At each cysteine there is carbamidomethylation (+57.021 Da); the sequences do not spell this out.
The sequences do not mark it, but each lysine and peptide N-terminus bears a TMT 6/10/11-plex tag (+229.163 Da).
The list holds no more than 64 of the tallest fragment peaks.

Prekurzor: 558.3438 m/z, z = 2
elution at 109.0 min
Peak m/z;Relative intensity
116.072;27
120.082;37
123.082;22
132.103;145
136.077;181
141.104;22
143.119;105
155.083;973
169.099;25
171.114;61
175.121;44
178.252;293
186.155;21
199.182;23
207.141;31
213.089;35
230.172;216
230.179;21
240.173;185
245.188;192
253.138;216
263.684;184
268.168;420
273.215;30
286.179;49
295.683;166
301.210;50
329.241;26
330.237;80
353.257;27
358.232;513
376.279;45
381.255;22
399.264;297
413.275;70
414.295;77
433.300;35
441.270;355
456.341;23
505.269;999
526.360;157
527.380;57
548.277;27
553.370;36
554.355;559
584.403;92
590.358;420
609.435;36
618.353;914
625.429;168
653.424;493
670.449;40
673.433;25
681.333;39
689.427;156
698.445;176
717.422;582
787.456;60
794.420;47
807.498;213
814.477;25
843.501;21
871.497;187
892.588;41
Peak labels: 132.103 y1 +L; 245.188 y2 +L; 399.264 y4 +PG; 358.232 b1 +Q; 505.269 b2 +M[+15.9949]; 618.353 b3 +I; 717.422 b4 +V; 814.477 b5 +P; 871.497 b6 +G; 381.255 y4-H2O; 441.270 b2-CH4SO; 554.355 b3-CH4SO; 653.424 b4-CH4SO; 807.498 b6-CH4SO; 330.237 a1; 590.358 a3; 689.427 a4; 843.501 a6; 268.168 int PGL; 230.172 tag ion
Potential peptides:
* QM[+15.9949]IVPGLL | 99%
Modified residues: oxidation on M2; Molecular formula: C48[13C]4H91N10[15N]O13S; Error: +9.6 ppm; Matched intensity: 62%; Bonds covered: 7 of 7; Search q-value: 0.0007; From protein: Putative K(+)-stimulated pyrophosphate-energized sodium pump (hppA, B8FXV7); Measured neutral mass: 1114.673 Da; Specificity: one end was not made by the enzyme

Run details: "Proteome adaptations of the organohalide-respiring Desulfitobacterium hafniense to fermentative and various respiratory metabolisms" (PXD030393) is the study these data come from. organism=Desulfitobacterium hafniense DCB-2. Digestion: trypsin. Precursors were fragmented using HCD; instrument: Orbitrap Fusion Lumos.